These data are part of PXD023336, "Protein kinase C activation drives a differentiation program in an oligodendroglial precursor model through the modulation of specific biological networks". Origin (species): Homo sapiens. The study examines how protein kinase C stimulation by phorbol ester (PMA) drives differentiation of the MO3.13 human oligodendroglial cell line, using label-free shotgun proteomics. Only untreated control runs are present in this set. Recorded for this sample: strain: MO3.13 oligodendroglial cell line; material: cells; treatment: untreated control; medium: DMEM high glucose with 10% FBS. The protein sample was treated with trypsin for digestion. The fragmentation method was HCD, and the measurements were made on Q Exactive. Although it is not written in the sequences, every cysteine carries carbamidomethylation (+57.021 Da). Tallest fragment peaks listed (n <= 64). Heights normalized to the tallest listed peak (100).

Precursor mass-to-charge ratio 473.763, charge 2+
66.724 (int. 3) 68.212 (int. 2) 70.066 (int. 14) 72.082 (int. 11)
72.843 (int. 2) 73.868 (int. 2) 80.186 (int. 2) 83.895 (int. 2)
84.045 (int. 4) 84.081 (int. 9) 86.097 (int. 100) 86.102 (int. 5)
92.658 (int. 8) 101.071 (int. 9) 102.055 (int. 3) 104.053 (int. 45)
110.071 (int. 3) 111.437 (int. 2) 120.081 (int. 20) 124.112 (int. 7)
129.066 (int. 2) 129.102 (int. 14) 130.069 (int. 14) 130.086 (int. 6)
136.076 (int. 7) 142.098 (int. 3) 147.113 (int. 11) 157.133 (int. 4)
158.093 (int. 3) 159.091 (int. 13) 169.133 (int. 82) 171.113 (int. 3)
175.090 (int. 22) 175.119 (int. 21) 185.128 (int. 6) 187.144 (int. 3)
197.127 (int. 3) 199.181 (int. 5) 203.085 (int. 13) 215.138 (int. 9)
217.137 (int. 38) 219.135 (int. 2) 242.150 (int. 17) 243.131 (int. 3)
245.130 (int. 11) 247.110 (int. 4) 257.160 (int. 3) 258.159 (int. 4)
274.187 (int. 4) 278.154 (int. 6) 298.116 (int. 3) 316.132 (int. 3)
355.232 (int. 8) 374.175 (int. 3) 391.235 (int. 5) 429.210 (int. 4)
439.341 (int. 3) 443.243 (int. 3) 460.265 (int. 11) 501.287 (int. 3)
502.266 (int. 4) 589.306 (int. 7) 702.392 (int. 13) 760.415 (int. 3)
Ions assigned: 72.082 is Imm-V | 84.045 is Imm-E-H2O | 86.097 is Imm-L/I | 102.055 is Imm-E | 104.053 is Imm-M | 158.093 is y1-NH3 | 159.091 is Imm-W | 175.119 is y1 | 215.138 is int LE-CO | 217.137 is a2 | 243.131 is int LE | 245.130 is b2 | 257.160 is y2-NH3 | 274.187 is y2 | 374.175 is int MLE | 429.210 is int LEW | 443.243 is y3-NH3 | 460.265 is y3 | 589.306 is y4 | 702.392 is y5
Leading candidate: LMLEWVR
Probability: 99%
Calculated mass: 945.5106 Da; Bond coverage: 5 of 6; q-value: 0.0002; Source protein: Protein SAAL1 (SAAL1, Q96ER3); Species: Homo sapiens; Observed mass: 945.511 Da; Order not fixed by the main ion series: L1-M2